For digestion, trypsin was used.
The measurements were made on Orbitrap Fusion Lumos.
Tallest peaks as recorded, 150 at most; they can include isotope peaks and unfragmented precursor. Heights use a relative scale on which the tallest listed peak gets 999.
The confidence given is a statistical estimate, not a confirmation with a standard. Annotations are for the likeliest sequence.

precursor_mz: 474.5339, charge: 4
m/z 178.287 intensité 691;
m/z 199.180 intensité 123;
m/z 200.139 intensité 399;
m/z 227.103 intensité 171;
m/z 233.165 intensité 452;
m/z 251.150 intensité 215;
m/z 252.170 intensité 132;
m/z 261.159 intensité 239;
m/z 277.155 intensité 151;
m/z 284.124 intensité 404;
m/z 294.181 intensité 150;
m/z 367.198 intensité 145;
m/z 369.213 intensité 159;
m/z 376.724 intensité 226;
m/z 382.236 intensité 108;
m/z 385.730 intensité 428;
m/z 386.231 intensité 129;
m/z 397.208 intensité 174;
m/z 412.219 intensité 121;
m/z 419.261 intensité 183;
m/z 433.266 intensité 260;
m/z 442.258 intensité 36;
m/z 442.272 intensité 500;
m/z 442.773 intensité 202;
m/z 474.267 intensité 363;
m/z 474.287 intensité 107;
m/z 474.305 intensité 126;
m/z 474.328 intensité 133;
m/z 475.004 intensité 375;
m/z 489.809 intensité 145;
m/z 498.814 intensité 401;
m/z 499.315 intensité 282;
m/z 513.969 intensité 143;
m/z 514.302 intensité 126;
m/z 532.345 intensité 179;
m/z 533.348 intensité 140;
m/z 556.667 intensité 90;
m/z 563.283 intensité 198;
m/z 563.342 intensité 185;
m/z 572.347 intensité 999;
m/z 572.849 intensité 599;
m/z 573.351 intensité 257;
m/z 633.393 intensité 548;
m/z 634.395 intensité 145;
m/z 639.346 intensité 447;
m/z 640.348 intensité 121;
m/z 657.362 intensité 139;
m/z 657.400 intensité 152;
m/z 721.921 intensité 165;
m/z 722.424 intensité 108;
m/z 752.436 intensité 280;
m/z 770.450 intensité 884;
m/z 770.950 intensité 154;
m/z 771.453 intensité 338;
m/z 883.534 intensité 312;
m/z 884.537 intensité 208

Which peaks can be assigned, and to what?
419.26 y4 | 532.35 y5 +I | 633.39 y6 +T | 770.45 y7 +H | 385.73 y7++ | 883.53 y8 +L | 442.27 y8++ | 498.81 y9++ +L | 572.35 y10++ +F | 657.40 y12++ +GI | 721.92 y13++ +E | 513.97 y14+++ +P | 556.67 y15+++ +K | 639.35 b6 | 752.44 b7 +I | 563.34 b10++ +FLL | 433.27 y8-H2O++ | 489.81 y9-H2O++ | 200.14 a2 | 227.10 int. PE | 233.17 int. IF-CO | 251.15 int. LH | 261.16 int. IF | 284.12 int. PEG | 397.21 int. PEGI | 412.22 int. KPEG | 657.36 int. PEGIFL | 386.23 y7++ isotope | 442.77 y8++ isotope | 499.32 y9++ isotope | 514.30 y14+++ isotope | 572.85 y10++ isotope | 573.35 y10++ 2nd isotope | 634.40 y6 isotope | 640.35 b6 isotope | 722.42 y13++ isotope | 771.45 y7 isotope | 884.54 y8 isotope

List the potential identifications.
NLKPEGIFLLHTIGSKK
Match confidence: 0.99